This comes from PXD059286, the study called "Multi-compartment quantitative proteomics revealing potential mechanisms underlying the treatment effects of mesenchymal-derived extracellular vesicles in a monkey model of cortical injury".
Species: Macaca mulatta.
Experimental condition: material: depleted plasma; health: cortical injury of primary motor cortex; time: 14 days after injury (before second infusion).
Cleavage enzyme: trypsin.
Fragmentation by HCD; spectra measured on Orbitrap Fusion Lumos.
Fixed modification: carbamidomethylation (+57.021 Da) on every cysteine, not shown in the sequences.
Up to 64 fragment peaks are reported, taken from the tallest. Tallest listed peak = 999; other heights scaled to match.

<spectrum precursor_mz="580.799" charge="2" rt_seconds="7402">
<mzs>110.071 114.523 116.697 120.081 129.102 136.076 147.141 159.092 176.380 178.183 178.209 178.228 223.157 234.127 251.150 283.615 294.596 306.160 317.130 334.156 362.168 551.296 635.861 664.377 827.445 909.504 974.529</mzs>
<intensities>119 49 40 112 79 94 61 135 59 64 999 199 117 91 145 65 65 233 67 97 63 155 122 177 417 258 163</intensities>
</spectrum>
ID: WFYIASAFR [90%]
Mods: none
Chemical formula: C59H77N13O12
Explained intensity: 33%
Cleavages seen: 3 of 8
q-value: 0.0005
Measured neutral mass: 1159.583 Da
Annotation: y5 = 551.296, y6 = 664.377, y7 = 827.445, b2 = 334.156, a2 = 306.160, immonium F = 120.081, immonium Y = 136.076, immonium W = 159.092